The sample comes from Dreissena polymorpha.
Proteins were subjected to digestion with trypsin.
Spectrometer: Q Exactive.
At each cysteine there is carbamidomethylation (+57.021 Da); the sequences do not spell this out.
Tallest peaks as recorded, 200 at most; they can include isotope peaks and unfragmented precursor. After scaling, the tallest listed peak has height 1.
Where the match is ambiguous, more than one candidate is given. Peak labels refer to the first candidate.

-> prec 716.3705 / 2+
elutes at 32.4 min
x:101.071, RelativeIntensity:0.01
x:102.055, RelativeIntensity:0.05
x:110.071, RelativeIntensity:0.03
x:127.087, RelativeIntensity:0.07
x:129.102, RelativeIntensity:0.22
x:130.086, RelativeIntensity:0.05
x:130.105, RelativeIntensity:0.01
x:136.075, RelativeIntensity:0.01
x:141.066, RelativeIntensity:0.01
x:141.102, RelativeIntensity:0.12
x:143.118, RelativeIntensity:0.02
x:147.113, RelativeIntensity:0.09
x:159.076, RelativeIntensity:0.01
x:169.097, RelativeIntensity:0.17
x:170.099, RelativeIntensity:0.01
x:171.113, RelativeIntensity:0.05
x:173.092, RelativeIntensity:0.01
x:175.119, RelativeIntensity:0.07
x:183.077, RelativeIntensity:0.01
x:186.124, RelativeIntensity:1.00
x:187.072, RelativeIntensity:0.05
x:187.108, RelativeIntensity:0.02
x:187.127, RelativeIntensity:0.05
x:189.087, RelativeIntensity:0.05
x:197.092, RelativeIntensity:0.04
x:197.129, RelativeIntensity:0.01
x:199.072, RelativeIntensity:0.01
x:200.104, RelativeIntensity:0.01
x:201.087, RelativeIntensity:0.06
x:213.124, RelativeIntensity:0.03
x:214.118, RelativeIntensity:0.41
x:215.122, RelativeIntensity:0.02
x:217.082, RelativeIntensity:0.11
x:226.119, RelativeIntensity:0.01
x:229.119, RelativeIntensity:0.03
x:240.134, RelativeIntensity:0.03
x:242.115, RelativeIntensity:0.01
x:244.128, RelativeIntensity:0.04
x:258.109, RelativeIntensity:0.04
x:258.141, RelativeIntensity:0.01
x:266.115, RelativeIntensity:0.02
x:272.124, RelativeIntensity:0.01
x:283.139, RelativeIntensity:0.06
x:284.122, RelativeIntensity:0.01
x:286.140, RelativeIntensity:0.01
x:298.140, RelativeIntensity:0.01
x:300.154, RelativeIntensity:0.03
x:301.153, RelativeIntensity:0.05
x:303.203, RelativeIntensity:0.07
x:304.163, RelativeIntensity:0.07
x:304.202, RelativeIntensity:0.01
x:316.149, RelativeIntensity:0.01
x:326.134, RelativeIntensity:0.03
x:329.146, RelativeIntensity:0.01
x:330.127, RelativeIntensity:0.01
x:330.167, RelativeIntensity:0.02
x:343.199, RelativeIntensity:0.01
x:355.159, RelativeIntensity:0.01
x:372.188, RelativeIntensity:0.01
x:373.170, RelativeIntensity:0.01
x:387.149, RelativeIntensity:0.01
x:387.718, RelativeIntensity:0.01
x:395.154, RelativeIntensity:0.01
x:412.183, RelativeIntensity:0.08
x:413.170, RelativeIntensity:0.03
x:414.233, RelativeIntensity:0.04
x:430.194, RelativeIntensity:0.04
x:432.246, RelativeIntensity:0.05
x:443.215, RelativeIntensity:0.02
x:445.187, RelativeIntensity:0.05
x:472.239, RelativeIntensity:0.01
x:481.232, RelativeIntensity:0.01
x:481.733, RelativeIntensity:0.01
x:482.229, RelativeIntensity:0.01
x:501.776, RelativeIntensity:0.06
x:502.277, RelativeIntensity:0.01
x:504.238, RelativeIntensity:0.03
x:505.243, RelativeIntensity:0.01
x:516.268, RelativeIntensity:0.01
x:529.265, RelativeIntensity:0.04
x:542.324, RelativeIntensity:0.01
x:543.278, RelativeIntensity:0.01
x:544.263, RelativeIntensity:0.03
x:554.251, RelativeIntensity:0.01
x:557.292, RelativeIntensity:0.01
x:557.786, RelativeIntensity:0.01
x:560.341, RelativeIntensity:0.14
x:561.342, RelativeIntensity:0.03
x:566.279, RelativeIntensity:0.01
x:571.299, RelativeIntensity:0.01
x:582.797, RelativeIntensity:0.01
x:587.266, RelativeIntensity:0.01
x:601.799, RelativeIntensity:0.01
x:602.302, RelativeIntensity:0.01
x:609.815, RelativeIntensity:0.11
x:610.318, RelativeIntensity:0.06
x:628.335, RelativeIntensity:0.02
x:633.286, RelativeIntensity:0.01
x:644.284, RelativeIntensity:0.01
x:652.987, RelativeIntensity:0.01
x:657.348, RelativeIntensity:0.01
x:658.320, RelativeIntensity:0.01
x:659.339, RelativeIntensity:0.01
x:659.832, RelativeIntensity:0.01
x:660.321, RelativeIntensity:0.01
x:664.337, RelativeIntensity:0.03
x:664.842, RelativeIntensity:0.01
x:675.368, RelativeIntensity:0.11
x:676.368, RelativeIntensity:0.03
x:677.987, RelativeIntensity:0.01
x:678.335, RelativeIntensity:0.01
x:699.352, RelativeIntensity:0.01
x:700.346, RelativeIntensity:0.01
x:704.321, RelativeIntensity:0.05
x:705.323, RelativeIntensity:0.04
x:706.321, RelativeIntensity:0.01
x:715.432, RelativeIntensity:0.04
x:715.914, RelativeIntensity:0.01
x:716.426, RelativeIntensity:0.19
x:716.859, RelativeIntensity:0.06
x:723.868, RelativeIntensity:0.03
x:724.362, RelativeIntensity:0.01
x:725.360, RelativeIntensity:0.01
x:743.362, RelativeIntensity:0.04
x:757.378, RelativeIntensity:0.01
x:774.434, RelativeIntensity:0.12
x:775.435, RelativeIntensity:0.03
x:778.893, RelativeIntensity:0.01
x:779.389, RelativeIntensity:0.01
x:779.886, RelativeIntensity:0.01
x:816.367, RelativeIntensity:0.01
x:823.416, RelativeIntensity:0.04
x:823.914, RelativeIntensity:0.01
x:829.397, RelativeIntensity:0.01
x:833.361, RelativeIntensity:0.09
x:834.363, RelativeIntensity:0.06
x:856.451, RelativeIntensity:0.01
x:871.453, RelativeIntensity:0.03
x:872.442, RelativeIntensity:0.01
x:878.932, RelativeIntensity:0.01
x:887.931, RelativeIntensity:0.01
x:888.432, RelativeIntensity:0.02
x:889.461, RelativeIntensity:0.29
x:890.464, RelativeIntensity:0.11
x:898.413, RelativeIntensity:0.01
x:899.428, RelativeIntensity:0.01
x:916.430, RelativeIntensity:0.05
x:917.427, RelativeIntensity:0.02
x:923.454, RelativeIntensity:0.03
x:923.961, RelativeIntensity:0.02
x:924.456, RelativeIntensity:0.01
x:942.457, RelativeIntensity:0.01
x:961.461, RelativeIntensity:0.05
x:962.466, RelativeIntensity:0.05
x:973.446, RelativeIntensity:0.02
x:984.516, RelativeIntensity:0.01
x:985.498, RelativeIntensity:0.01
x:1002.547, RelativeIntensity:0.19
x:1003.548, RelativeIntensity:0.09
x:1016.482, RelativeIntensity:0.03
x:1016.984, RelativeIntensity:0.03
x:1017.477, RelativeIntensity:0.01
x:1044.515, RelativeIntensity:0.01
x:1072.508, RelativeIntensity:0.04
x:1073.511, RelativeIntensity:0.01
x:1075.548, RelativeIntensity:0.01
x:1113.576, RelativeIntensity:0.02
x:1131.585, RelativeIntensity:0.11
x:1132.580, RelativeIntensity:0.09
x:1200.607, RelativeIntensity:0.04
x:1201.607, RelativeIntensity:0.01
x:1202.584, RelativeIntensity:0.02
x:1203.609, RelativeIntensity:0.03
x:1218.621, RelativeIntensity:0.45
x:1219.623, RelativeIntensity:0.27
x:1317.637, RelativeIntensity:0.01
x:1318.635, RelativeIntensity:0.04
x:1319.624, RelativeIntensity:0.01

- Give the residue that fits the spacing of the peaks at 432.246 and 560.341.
  Gap of 128.095 observed, consistent with residue mass 128.095 for lysine (K).

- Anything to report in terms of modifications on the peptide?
  None to report.

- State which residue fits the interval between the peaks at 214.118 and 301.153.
  The gap is 87.035, which matches serine (S), residue mass 87.032.

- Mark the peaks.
    102.055 E immonium
  129.102 y1-H2O+
  130.086 y1-NH3+
  130.105 y1-H2O+ M+1
  147.113 y1+
  159.076 internal EG-CO
  169.097 internal VS-H2O
  170.099 internal VS-H2O M+1
  186.124 a2+
  187.072 internal EG
  187.108 internal VS
  187.127 a2+ M+1
  189.087 internal SE-CO
  197.092 b2-NH3+
  199.072 internal SE-H2O
  214.118 b2+
  215.122 b2+ M+1
  217.082 internal SE
  229.119 internal ID
  244.128 internal DK
  283.139 b3-H2O+
  284.122 b3-NH3+
  286.140 internal EGV
  298.140 internal VSE-H2O
  301.153 b3+
  303.203 y3+
  316.149 internal VSE
  330.127 internal DVD
  330.167 internal SEI
  343.199 internal VDK
  355.159 internal DKE-H2O
  373.170 internal DKE
  387.718 y7++
  412.183 b4-H2O+
  413.170 b4-NH3+
  414.233 y4-H2O+
  430.194 b4+
  432.246 y4+
  443.215 internal IDVD
  472.239 internal VDKE
  501.776 y9++
  502.277 y9++ M+1
  543.278 b5+
  557.292 y10-H2O++
  557.786 y10-NH3++
  560.341 y5+
  561.342 y5+ M+1
  609.815 y11++
  610.318 y11++ M+1
  675.368 y6+
  676.368 y6+ M+1
  757.378 b7+
  774.434 y7+
  775.435 y7+ M+1
  871.453 y8-H2O+
  872.442 y8-NH3+
  889.461 y8+
  890.464 y8+ M+1
  1002.547 y9+
  1003.548 y9+ M+1
  1113.576 y10-H2O+
  1131.585 y10+
  1132.580 y10+ M+1
  1200.607 y11-H2O+
  1201.607 y11-H2O+ M+1
  1218.621 y11+
  1219.623 y11+ M+1

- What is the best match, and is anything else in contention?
  NVSEIDVDKEGVK (near certain, 99%)

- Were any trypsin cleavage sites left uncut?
  Total missed: 1 (after K9).

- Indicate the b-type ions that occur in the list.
  b2, b3, b4, b5 and b7.

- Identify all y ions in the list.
  y1, y3, y4, y5, y6, y7, y8, y9, y10 and y11.

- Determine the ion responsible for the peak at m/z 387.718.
  The ion y7++ gives the peak at m/z 387.718; it corresponds to the last 7 residues (VDKEGVK), charge 2+.